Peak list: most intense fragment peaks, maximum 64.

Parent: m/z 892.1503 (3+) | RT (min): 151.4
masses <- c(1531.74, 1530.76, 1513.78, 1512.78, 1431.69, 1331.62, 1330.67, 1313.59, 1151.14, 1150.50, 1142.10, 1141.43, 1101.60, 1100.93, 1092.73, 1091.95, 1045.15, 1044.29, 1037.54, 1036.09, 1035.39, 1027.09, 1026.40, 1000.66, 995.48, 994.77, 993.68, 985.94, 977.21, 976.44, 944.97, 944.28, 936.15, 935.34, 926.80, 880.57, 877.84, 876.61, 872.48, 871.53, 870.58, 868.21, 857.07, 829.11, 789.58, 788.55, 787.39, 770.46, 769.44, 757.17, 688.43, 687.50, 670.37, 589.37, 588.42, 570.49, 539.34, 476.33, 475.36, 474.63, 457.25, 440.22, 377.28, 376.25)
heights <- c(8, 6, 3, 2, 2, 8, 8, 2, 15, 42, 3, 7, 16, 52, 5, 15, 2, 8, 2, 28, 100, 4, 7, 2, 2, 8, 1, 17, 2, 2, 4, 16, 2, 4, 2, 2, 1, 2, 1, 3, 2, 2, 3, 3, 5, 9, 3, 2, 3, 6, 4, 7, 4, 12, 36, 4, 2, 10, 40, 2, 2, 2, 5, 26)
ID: SQVLDDEDSNNITVGSLVTVLVK(tmt)
Estimated probability: 90%
Also possible: none
Modified residues: a TMT 6/10/11-plex tag on K23 | Backbone bonds with an ion: 10 of 22 | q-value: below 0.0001 | Source protein: Translocation protein SEC63 homolog (SEC63, Q9UGP8) | Position in protein: 451-473 | Species: Homo sapiens | Precursor neutral mass: 2673.429 Da
Fragment assignments: y1 = 376.25 | y2 = 475.36 | y3 = 588.42 | y4 = 687.50 | y5 = 788.55 | y7 = 1000.66 | b7 = 787.39 | b12 = 1330.67 | b13 = 1431.69 | b14 = 1530.76 | b19^2+ = 994.77 | b21^2+ = 1100.93 | b22^2+ = 1150.50 | y2-H2O = 457.25 | y3-H2O = 570.49 | b7-H2O = 769.44 | b14-H2O = 1512.78 | b20-H2O^2+ = 1035.39 | b18^2+ or y16^2+ = 944.28 | b19-H2O^2+ or b19-NH3^2+ = 985.94 | b21-H2O^2+ or b21-NH3^2+ = 1091.95 | y1 isotope = 377.28 | y2 isotope = 476.33 | y3 isotope = 589.37 | y4 isotope = 688.43 | b7-H2O isotope = 770.46 | y5 isotope = 789.58 | b12 isotope = 1331.62

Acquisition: The analysed material came from Homo sapiens. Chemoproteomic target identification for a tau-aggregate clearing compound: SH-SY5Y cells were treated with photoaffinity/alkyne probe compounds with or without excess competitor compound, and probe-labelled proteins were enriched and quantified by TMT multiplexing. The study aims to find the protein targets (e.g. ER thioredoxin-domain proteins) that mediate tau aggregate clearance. Sample details: strain: SH-SY5Y; material: cell lysate; extract: streptavidin enrichment of probe-labelled proteins. Enzyme: trypsin. The fragmentation method was CID, and the measurements were made on Orbitrap Fusion Lumos. Low-resolution MS/MS; allow 0.5 m/z on fragment masses.